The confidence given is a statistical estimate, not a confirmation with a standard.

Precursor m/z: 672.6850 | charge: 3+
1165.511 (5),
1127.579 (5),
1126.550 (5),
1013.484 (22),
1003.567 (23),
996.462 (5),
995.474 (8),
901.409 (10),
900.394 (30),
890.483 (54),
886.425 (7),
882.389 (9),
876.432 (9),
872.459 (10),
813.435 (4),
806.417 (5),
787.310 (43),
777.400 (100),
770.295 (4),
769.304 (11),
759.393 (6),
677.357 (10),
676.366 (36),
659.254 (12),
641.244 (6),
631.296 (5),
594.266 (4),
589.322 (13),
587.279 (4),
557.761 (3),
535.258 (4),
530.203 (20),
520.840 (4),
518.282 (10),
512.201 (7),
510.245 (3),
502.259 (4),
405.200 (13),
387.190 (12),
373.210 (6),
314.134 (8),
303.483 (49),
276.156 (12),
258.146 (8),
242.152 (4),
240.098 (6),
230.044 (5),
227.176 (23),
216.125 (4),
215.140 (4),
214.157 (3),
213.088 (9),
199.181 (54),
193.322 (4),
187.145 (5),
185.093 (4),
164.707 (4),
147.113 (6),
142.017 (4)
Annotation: y(1) 147.113, y(2) 276.156, y(3) 405.200, y(4) 518.282, y(5) 589.322, y(7) 777.400, y(8) 890.483, y(9) 1003.567, b(2) 227.176, b(9) 1013.484, y(2)-H2O 258.146, y(3)-H2O 387.190, y(7)-H2O 759.393, y(16)-H2O++ 886.425, b(9)-H2O 995.474, b(9)-NH3 996.462, a(2) 199.181, PD-CO internal 185.093, LT-CO internal 187.145, PD internal 213.088, QL-CO internal 214.157, LT internal 215.140, QL internal 242.152, PDT internal 314.134, LTSA internal 373.210, PDTTDE internal 659.254
Suggested sequence: LLPDTTDEQLLTSALEEK - 99%
Formula: C87H146N20O34
Explained intensity: 56%
Measured neutral mass: 2015.033 Da

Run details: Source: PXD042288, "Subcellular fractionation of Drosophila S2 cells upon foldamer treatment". Sample source (organism): Drosophila melanogaster. Conditions of this sample: material: cultured cells; medium: Schneider's Drosophila medium; time: 48 h. Digestion protease: trypsin. Acquisition: HCD on Q Exactive HF.